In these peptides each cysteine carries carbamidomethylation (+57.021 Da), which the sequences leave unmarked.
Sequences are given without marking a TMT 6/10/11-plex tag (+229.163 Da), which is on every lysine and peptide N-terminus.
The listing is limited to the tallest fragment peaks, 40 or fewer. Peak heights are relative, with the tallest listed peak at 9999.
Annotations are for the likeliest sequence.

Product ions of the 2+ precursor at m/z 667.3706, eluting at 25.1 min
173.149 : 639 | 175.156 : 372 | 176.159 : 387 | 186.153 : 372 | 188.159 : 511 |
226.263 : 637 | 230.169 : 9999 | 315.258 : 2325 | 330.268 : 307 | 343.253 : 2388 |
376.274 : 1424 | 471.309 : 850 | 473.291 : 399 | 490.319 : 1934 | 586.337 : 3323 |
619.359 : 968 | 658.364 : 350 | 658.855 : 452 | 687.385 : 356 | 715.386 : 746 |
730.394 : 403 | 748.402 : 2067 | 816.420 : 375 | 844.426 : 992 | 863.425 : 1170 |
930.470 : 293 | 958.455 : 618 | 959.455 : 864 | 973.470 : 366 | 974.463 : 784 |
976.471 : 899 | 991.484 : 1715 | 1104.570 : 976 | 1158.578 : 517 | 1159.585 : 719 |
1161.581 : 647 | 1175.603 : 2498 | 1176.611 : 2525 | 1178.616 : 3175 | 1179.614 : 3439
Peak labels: 376.274 y1, 490.319 y2, 619.359 y3, 748.402 y4, 863.425 y5, 991.484 y6, 343.253 b1, 471.309 b2, 586.337 b3, 715.386 b4, 844.426 b5, 958.455 b6, 473.291 y2-17, 730.394 y4-18, 973.470 y6-18, 974.463 y6-17, 315.258 a1, 687.385 a4, 930.470 a6, 658.364 parent-18^2, 658.855 parent-17^2, 230.169 intact tag
Peptide call: IQDEENK
Probability: 0.99
Modifications: only the fixed ones
Elemental formula: C51[13C]8H98N12[15N]2O20
Calculated mass: 1332.7291 Da
Mass error: -1.8 ppm
Cleavages seen: 6 of 6
Protein match: ERO1-like protein alpha (ERO1A, Q96HE7)
Order not shown by the fragments: none

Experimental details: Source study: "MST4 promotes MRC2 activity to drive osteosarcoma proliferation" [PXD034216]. Sample species: Homo sapiens. Experimental condition: strain: SaOS-2; material: osteosarcoma cells; tmt mix: MST4 overexpression and empty vector control, three replicates each. Cleaved with trypsin. Fragmentation was carried out by HCD, with Orbitrap Fusion as the instrument.